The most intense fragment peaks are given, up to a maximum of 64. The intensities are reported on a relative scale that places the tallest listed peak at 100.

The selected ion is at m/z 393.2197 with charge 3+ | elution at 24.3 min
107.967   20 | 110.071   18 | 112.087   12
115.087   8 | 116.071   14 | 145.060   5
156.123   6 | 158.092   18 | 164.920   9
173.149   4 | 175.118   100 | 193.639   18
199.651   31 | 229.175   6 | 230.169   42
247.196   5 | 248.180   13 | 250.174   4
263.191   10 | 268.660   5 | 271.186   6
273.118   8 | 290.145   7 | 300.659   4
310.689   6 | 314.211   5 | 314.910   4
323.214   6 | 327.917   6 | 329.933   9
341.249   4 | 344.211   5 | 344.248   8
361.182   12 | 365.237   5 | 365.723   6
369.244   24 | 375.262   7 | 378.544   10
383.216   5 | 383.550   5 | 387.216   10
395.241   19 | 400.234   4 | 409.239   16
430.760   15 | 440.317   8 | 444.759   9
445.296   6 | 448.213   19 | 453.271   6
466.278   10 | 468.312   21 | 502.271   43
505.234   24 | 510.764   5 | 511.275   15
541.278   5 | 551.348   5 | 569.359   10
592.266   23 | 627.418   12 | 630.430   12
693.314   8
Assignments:
- 112.087: R-NH3 immonium
- 145.060: int(SG)
- 158.092: y1-NH3+
- 175.118: y1+
- 193.639: b1++
- 230.169: whole tag
- 273.118: y2-NH3+
- 290.145: y2+
- 361.182: y3+
- 365.723: b5++
- 387.216: precursor-H2O+++
- 400.234: b6-H2O++
- 409.239: b6++
- 444.759: b7++
- 448.213: y4+
- 468.312: b2-NH3+
- 502.271: b8++
- 505.234: y5+
- 569.359: b3-NH3+
- 592.266: y6+
- 693.314: y7+
Likeliest peptide: [TMT6plex]-RVTSGSADR
Match probability: 99%
Calculated monoisotopic mass: 1176.6414 Da
Precursor mass error: -3.5 ppm
Share of listed intensity explained: 52%
Cleavages seen: 8 of 8
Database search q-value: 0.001
Organism: Mus musculus

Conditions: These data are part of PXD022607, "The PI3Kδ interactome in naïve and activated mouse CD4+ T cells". Sample: Mus musculus. Proteins were cut into peptides with trypsin. These are HCD spectra acquired on Q Exactive Plus.